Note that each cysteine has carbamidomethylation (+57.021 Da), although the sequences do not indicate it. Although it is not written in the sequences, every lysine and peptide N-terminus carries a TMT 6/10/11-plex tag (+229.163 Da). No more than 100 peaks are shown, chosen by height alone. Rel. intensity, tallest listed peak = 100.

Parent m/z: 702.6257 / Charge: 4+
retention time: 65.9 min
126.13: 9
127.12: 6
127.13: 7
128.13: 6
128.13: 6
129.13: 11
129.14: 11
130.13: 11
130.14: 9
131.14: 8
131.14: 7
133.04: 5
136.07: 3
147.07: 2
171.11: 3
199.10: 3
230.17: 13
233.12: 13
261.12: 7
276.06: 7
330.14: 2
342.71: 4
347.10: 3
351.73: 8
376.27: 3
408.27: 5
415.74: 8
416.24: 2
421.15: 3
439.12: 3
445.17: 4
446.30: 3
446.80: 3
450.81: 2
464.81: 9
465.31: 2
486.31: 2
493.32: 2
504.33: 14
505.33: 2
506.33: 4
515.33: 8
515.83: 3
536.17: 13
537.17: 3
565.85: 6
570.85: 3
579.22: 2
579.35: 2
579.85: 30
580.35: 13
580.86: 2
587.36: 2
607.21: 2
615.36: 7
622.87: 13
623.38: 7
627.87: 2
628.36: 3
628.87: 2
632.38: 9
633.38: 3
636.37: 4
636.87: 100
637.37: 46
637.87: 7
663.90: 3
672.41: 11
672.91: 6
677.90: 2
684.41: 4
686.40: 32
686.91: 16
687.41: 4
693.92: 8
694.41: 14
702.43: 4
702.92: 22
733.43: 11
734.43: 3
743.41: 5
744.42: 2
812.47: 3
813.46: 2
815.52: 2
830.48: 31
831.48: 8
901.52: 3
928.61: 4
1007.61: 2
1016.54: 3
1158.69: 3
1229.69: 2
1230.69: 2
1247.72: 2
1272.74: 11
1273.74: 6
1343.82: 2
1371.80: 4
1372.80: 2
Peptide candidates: {"KDLLTENVPYCDAPTQKQ": "99%"}
Elemental formula: C115[13C]12H206N27[15N]3O38S
Monoisotopic mass: 2806.5144 Da
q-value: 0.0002
Protein match: Complex III assembly factor LYRM7 (Lyrm7, Q9DA03)
Labelled peaks: [(126.13, "tag reporter"), (127.12, "tag reporter"), (127.13, "tag reporter"), (128.13, "tag reporter"), (128.13, "tag reporter"), (129.13, "tag reporter"), (129.14, "tag reporter"), (130.13, "tag reporter"), (130.14, "tag reporter"), (131.14, "tag reporter"), (131.14, "tag reporter"), (133.04, "immonium C(cam)"), (136.07, "immonium Y"), (147.07, "y_1"), (171.11, "int(PT-CO)"), (199.10, "int(PT)"), (230.17, "tag ion"), (233.12, "int(PY-CO)"), (261.12, "int(PY)"), (276.06, "int(CD)"), (347.10, "int(CDA)"), (351.73, "b_2 2+"), (408.27, "b_3 2+"), (415.74, "y_5 2+"), (416.24, "y_5 2+ isotope"), (421.15, "int(PYC)"), (439.12, "int(YCD)"), (464.81, "b_4 2+"), (465.31, "b_4 2+ isotope"), (486.31, "y_2-H2O"), (504.33, "y_2"), (505.33, "y_2 isotope"), (506.33, "b_5-H2O 2+"), (515.33, "b_5 2+"), (515.83, "b_5 2+ isotope"), (536.17, "int(PYCD)"), (537.17, "int(PYCD) isotope"), (570.85, "b_6-H2O 2+"), (579.85, "b_6 2+"), (580.35, "b_6 2+ isotope"), (580.86, "b_6 2+ 2nd isotope"), (587.36, "int(TQK)"), (607.21, "int(PYCDA)"), (615.36, "y_3-NH3"), (627.87, "b_7-H2O 2+"), (628.36, "b_7-NH3 2+"), (628.87, "b_7-NH3 2+ isotope"), (632.38, "y_3"), (633.38, "y_3 isotope"), (636.87, "b_7 2+"), (637.37, "b_7 2+ isotope"), (637.87, "b_7 2+ 2nd isotope"), (677.90, "b_8-NH3 2+"), (684.41, "int(PTQK)"), (686.40, "b_8 2+"), (686.91, "b_8 2+ isotope"), (687.41, "b_8 2+ 2nd isotope"), (733.43, "y_4"), (734.43, "y_4 isotope"), (812.47, "y_5-H2O"), (813.46, "y_5-NH3"), (815.52, "b_3"), (830.48, "y_5"), (831.48, "y_5 isotope"), (901.52, "y_6"), (928.61, "b_4"), (1016.54, "y_7"), (1158.69, "b_6"), (1272.74, "b_7"), (1273.74, "b_7 isotope"), (1343.82, "a_8"), (1371.80, "b_8"), (1372.80, "b_8 isotope")]

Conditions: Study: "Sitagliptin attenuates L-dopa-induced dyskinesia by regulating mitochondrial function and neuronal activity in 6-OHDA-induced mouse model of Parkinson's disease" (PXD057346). The sample originates from Mus musculus. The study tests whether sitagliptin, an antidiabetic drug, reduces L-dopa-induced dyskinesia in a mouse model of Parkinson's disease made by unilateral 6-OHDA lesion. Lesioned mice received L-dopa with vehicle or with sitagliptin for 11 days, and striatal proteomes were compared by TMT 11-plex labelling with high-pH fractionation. Sample conditions: run type: fraction series; material: striatum; mixed conditions: vehicle + L-dopa and sitagliptin + L-dopa; fraction: fraction 05. Cleavage enzyme: trypsin. The instrument in this experiment was Orbitrap Exploris 240; ions were fragmented by HCD.